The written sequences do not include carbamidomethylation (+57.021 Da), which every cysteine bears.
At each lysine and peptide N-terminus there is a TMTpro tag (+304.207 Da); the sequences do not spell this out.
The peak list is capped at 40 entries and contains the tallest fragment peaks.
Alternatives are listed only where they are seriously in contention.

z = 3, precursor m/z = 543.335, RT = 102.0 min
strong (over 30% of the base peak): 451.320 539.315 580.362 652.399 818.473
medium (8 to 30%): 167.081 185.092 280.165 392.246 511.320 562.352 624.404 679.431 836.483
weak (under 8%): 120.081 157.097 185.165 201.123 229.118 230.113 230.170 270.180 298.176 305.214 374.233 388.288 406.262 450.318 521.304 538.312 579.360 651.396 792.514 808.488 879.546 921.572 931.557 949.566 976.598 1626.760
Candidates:
1. SFIPSLVEK | very high
Mods: only the fixed ones
Molecular formula: C64[13C]14H128N12[15N]4O20
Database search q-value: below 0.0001
Protein match: Ribosome biogenesis protein BOP1 (Bop1, P97452)
Taxon: Mus musculus
Measured neutral mass: 1626.983 Da
Order not fixed by the main ion series: none
What each peak is:
mz,ion
652.399,b(3)+
539.315,b(2)+
580.362,y(2)+
451.320,y(1)+
818.473,b(5)-H2O+
679.431,y(3)+
836.483,b(5)+
624.404,a(3)+
167.081,internal PS-H2O
392.246,b(1)+
562.352,y(2)-H2O+
280.165,internal IPS-H2O
185.092,internal PS
511.320,a(2)+
521.304,b(2)-H2O+
949.566,b(6)+
305.214,tag ion
298.176,internal IPS
879.546,y(5)+
201.123,internal SL
157.097,internal PS-CO
792.514,y(4)+
931.557,b(6)-H2O+
120.081,imm F
921.572,a(6)+
808.488,a(5)+
229.118,internal VE
976.598,y(6)+

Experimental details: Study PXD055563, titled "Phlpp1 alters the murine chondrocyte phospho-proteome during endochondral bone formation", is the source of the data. The specimen is from Mus musculus. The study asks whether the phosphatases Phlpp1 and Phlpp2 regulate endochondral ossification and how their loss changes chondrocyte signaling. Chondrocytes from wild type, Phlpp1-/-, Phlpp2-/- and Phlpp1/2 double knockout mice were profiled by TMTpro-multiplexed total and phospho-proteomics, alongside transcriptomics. Recorded for this sample: material: chondrocytes; extract: total protein (unenriched); fraction: 06. Digestion enzyme: trypsin. MS instrument: Orbitrap Fusion Lumos.